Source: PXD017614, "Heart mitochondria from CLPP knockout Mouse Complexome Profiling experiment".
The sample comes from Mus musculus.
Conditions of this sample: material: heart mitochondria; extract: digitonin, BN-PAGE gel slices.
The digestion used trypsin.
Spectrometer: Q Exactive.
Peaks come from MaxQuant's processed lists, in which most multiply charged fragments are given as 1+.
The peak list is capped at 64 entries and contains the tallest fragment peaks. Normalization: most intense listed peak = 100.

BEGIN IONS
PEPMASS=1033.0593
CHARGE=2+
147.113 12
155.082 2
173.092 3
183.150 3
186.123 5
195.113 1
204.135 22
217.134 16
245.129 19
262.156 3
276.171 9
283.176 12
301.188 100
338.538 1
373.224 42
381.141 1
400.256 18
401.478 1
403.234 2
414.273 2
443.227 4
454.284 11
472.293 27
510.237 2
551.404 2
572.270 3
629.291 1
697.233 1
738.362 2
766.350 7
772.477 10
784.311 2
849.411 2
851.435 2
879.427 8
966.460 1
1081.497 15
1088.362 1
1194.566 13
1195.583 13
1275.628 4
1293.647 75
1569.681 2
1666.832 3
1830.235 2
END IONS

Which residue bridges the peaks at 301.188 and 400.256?
Gap 99.068: valine (V), residue mass 99.068.

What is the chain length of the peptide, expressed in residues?
19 amino acid residues.

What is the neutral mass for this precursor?
Multiplying (m/z − 1.00728) by 2 gives a neutral mass of 2064.104 Da.

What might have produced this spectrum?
{"KAQDEGHLSDIVPFKVPGK": "99%"}

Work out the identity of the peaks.
147.113 -> y1; 204.135 -> y2; 301.188 -> y3; 400.256 -> y4; 772.477 -> y7; 443.227 -> b4; 572.270 -> b5; 629.291 -> b6; 766.350 -> b7; 879.427 -> b8; 966.460 -> b9; 1081.497 -> b10; 1293.647 -> b12; 186.123 -> y2-H2O; 283.176 -> y3-H2O; 1275.628 -> b12-H2O; 851.435 -> a8; 155.082 -> int(PG); 217.134 -> int(PF-CO); 245.129 -> int(PF); 276.171 -> int(FK); 373.224 -> int(PFK); 472.293 -> int(VPFK)

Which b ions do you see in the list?
b4, b5, b6, b7, b8, b9, b10 and b12.